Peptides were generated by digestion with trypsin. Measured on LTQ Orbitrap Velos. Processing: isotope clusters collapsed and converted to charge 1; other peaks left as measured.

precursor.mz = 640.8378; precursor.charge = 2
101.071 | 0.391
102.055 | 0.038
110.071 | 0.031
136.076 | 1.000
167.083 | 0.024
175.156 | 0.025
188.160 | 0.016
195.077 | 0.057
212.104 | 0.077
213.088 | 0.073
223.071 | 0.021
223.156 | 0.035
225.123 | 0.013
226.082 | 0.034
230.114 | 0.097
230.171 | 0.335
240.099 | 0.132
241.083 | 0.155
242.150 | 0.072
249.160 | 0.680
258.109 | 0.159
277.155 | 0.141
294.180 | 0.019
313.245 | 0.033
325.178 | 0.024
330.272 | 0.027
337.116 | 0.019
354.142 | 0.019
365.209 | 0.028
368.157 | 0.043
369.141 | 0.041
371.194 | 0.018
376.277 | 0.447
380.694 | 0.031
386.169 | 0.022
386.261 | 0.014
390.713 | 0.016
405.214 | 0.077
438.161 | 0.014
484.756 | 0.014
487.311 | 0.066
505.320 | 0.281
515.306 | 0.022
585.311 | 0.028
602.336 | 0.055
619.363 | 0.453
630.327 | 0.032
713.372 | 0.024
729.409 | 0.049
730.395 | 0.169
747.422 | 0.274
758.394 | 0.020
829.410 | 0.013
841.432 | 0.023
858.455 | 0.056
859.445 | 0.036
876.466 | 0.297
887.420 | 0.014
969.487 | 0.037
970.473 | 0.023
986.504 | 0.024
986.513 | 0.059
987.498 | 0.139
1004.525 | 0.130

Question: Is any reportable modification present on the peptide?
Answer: Yes, specifically a TMT 6/10/11-plex tag on K8.

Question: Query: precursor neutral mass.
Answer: Using (m/z − 1.00728) × 2, the mass is 1279.661 Da.

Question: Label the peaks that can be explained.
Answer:
- 376.277: y1
- 505.320: y2
- 619.363: y3
- 747.422: y4
- 876.466: y5
- 1004.525: y6
- 277.155: b2
- 405.214: b3
- 487.311: y2-H2O
- 602.336: y3-NH3
- 729.409: y4-H2O
- 730.395: y4-NH3
- 365.209: y4-H2O^2+
- 858.455: y5-H2O
- 859.445: y5-NH3
- 986.513: y6-H2O
- 987.498: y6-NH3
- 249.160: a2
- 230.114: internal QE-CO
- 240.099: internal QE-H2O
- 242.150: internal IQ
- 258.109: internal QE
- 368.157: internal QEQ-H2O
- 371.194: internal IQE
- 386.169: internal QEQ
- 101.071: immonium Q
- 102.055: immonium E
- 136.076: immonium Y
- 230.171: cleaved tag

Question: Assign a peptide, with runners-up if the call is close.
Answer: YIQEQNEK[TMT6plex]
Reliability: secure, 99%
Alternative assignments: none close

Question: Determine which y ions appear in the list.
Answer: y1, y2, y3, y4, y5 and y6.

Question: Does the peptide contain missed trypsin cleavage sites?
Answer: It has none.

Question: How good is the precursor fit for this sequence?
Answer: Referenced to the computed m/z of 640.8378, the error is -0.1 ppm.

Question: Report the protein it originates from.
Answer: Golgin subfamily A member 7 (Golga7, Q91W53), residues 96 to 103 (not unique: other genes encoding it, 1).